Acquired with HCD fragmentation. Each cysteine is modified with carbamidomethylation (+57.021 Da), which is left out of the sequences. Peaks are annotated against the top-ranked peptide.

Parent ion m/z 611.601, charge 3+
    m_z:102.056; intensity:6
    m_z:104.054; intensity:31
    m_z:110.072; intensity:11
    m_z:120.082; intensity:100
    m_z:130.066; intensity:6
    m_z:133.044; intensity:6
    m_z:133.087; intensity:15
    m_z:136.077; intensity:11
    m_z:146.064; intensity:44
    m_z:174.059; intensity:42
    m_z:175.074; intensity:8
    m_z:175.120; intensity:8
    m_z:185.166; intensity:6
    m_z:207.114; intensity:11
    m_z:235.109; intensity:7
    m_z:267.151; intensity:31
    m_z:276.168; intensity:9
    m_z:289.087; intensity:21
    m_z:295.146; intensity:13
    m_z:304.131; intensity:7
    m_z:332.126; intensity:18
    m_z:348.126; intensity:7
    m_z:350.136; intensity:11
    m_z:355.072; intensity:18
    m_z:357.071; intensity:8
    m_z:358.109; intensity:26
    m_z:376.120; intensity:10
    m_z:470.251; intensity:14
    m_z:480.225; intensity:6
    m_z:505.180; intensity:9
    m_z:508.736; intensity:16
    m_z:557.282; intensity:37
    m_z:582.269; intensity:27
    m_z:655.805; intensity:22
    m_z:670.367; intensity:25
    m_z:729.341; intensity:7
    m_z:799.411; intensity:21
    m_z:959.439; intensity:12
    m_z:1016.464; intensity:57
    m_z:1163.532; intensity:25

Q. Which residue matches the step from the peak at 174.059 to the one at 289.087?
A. That is a gap of 115.028, so it matches aspartate (D) (residue mass 115.027).

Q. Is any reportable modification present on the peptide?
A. Yes (acetylation on the N-terminus).

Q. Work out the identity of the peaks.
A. 175.120 y1 +R, 276.168 y2 +T, 470.251 y4 +GH, 557.282 y5 +S, 670.367 y6 +L, 799.411 y7 +E, 959.439 y8 +C, 480.225 y8^2, 1016.464 y9 +G, 508.736 y9^2, 1163.532 y10 +F, 582.269 y10^2, 655.805 y11^2 +F, 729.341 y12^2 +F, 174.059 b1 +(+42.01)-M, 289.087 b2 +D, 376.120 b3 +S, 358.109 b3-18, 505.180 b4-18, 146.064 a1, 348.126 a3, 207.114 int SF-28, 235.109 int SF, 267.151 int FF-28, 295.146 int FF, 332.126 int DSF-18, 350.136 int DSF, 102.056 imm. E, 104.054 imm. M, 110.072 imm. H, 120.082 imm. F, 133.044 imm. C(cam)

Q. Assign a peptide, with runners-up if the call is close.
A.
1. (+42.01)-MDSFFFGCELSGHTR, probability 0.99

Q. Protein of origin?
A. Nucleoplasmin-3 (NPM3, O75607), residues 34 to 48.

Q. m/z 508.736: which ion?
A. That peak, m/z 508.736, is y9^2: the last 9 residues (GCELSGHTR), charge 2+.